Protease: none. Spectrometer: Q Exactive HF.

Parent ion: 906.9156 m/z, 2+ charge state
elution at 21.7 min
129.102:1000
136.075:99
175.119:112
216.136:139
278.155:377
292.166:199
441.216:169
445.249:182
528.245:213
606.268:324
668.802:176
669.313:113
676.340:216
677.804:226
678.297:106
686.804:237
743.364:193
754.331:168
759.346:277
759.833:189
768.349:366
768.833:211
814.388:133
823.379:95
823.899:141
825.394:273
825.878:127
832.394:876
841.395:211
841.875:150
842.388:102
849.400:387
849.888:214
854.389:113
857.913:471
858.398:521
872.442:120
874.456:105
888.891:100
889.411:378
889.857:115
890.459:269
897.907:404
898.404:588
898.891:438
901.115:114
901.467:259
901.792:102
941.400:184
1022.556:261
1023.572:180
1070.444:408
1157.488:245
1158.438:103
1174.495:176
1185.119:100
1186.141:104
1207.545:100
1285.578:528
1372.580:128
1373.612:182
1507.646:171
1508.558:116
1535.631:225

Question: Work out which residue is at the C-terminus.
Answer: M, that is, methionine.

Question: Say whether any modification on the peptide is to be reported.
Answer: No, none.

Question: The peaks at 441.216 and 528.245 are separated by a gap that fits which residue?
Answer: The match is serine (S): gap 87.029, residue mass 87.032.

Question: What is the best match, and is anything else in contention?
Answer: {"YNRGDSTFESKSYKM": "near certain, 99%"}

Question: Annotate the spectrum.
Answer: 832.394 is b14++, 898.404 is parent-NH3++, 1285.578 is b11, 1070.444 is b9, 897.907 is parent-H2O++, 278.155 is y2, 768.349 is b13++, 606.268 is b5, 759.346 is b13-H2O++, 825.394 is y14++, 1157.488 is b10, 686.804 is b12++, 677.804 is b12-H2O++, 528.245 is y4, 292.166 is YK internal, 743.364 is y6, 759.833 is b13-NH3++, 941.400 is b8, 441.216 is y3, 216.136 is SK internal, 678.297 is b12-NH3++, 1207.545 is y10, 136.075 is Imm-Y, 823.379 is b14-H2O++

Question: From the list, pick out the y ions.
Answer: y2, y3, y4, y6, y10 and y14.